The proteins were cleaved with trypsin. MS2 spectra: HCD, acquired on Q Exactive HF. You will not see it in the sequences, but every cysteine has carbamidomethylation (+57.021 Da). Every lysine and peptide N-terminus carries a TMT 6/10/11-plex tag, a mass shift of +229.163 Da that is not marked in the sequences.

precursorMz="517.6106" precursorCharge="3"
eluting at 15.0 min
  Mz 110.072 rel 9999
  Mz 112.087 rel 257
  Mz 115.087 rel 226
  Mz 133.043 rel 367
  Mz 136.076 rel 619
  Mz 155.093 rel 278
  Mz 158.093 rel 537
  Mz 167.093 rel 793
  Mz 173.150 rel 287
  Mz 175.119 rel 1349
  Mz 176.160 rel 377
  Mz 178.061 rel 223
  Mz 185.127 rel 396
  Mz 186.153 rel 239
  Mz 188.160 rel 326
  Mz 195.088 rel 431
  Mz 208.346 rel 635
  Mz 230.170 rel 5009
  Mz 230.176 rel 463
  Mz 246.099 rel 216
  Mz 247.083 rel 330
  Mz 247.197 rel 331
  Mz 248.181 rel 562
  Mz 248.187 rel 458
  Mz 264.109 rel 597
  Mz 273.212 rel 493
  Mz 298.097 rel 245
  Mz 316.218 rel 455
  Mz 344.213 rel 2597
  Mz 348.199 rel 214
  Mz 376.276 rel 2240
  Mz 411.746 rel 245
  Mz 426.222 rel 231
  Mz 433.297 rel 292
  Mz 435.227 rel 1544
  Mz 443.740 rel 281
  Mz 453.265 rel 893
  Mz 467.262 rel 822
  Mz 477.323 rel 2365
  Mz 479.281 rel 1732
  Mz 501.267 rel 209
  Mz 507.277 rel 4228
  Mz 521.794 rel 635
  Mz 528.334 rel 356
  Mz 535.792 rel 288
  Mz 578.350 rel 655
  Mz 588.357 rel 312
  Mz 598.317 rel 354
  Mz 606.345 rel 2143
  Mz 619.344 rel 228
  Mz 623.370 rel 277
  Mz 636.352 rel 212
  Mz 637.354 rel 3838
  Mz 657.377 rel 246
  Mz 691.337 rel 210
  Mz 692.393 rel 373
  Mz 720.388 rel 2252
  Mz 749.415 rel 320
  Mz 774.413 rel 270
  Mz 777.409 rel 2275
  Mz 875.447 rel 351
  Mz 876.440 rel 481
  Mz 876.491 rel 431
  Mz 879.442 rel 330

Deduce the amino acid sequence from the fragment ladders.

Precursor m/z 517.6106, charge 3+, neutral mass 1549.810 Da.

For the y series, read from the C-terminus and start from water plus a proton (19.018):
y1 376.276: +357.258 = K(+229.16)
y2 477.323: +101.047 = T
y3 637.354: +160.031 = C(+57.02)
y4 774.413: +137.059 = H
Remaining mass between the last y ion and MH+: 776.40 = a stretch of undetermined residues

b ions read from the N-terminal end; the starting point is a proton (1.007):
b1 344.213: +343.206 = N with the terminal +229.16
b2 507.277: +163.064 = Y
b3 606.345: +99.068 = V
b4 720.388: +114.043 = N
b5 777.409: +57.021 = G

Peptide match NYVNGHCTK; calc. mass 1549.808 Da.

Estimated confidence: 0.99
Fragment annotation:
- immonium H, 110.072
- tag ion, 230.170
- b2, 507.277
- y3, 637.354
- b1, 344.213
- y2, 477.323
- b5, 777.409
- b4, 720.388
- y1, 376.276
- b3, 606.345
- a2, 479.281
- int GH-CO, 167.093
- a3, 578.350
- immonium Y, 136.076
- a1, 316.218
- int GH, 195.088
- a4, 692.393
- immonium C(cam), 133.043
- a5, 749.415
- y4, 774.413
- int HC, 298.097
- y3-H2O, 619.344